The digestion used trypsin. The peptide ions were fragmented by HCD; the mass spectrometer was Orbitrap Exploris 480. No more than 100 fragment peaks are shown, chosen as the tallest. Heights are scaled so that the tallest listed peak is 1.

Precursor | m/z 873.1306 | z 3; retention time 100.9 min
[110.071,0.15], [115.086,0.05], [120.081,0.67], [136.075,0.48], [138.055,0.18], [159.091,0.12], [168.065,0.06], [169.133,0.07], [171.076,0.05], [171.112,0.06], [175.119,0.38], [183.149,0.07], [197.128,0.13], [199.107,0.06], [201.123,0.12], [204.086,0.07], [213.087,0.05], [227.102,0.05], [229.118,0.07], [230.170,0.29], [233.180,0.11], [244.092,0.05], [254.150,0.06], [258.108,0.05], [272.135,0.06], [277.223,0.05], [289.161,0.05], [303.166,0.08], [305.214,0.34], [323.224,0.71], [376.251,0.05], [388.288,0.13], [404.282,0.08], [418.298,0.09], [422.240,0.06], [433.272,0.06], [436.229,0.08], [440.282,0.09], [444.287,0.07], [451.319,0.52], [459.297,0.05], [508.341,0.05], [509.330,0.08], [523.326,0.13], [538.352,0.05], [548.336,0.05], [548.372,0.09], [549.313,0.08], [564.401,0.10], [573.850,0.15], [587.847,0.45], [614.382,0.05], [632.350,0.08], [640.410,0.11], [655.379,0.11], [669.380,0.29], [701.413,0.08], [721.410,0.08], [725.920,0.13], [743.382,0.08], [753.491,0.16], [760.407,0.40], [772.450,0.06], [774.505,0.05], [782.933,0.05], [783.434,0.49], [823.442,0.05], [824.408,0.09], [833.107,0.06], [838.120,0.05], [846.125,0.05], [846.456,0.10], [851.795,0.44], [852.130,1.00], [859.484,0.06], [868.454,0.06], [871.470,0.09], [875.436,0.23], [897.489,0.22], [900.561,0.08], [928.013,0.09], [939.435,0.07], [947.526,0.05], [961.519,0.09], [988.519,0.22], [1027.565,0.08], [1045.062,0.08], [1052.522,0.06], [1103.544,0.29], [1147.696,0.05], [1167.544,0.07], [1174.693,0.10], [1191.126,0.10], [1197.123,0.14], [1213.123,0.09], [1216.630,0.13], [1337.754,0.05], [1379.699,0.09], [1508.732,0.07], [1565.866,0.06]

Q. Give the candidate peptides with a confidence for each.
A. [TMTpro]-RPVLFQEYLDIDQM[Oxidation]IFNR (99%)

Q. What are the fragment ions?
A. p-64^3+i = 852.130, F immonium = 120.081, b(10)^2 = 783.434, Y immonium = 136.075, b(7)^2 = 587.847, p-64^3 = 851.795, y(6)-64 = 760.407, y(1) = 175.119, cleaved tag = 305.214, y(9)-64 = 1103.544, b(8)^2 = 669.380, y(7)-64 = 875.436, b(12)^2 = 897.489, y(8)-64 = 988.519, b(4)-17 = 753.491, b(6)^2 = 523.326, y(10)-64 = 1216.630, b(9)^2 = 725.920, b(3)-17 = 640.410, b(7) = 1174.693, y(11)-64 = 1379.699, y(6) = 824.408, b(17)-18^2 = 1213.123, b(13)^2 = 961.519, y(5)-64 = 632.350, y(4) = 549.313, b(5)-17 = 900.561, y(3) = 436.229, y(12)-64 = 1508.732, y(9) = 1167.544, y(7) = 939.435, y(2)-17 = 272.135, b(10) = 1565.866, y(8) = 1052.522, b(8) = 1337.754, b(5)^2 = 459.297, y(2) = 289.161

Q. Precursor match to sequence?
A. The theoretical m/z is 873.1304, which gives an error of +0.2 ppm.

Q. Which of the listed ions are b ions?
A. b5, b6, b7, b8, b9, b10, b12 and b13.

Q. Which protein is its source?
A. Amine oxidase [copper-containing] 3 (AOC3, Q16853), residues 169 to 186.